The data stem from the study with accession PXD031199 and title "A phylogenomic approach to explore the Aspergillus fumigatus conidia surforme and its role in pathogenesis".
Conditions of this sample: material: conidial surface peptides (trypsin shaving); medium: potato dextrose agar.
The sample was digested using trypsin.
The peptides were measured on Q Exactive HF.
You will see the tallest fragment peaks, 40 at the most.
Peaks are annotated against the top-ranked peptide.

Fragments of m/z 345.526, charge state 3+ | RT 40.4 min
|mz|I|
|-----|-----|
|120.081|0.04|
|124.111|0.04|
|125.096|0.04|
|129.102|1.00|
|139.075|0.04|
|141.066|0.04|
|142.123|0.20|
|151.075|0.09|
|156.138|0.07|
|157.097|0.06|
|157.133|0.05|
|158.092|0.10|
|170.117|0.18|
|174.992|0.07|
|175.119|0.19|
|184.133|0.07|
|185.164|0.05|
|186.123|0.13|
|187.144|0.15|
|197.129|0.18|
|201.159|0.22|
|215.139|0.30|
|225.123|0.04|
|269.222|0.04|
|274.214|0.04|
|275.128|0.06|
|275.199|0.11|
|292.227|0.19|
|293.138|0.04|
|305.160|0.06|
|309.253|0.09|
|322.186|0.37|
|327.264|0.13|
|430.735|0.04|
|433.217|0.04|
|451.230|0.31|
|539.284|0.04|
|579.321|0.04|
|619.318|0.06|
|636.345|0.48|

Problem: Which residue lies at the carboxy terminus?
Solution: Arginine, R.

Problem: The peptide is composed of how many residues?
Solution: Number of residues: 9.

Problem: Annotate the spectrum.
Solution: 175.119 -> y1 +R | 322.186 -> y2 +F | 451.230 -> y3 +E | 579.321 -> y4 +K | 636.345 -> y5 +G | 157.097 -> b2 +GV | 430.735 -> b8 2+ | 158.092 -> y1-NH3 | 305.160 -> y2-NH3 | 433.217 -> y3-H2O | 619.318 -> y5-NH3 | 129.102 -> a2 | 186.123 -> int GK | 120.081 -> imm F

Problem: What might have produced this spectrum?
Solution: GVELGKEFR
Confidence: 99%

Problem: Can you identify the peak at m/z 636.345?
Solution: The peak at m/z 636.345 is assigned to y5, which represents the last 5 residues (GKEFR), charge 1+.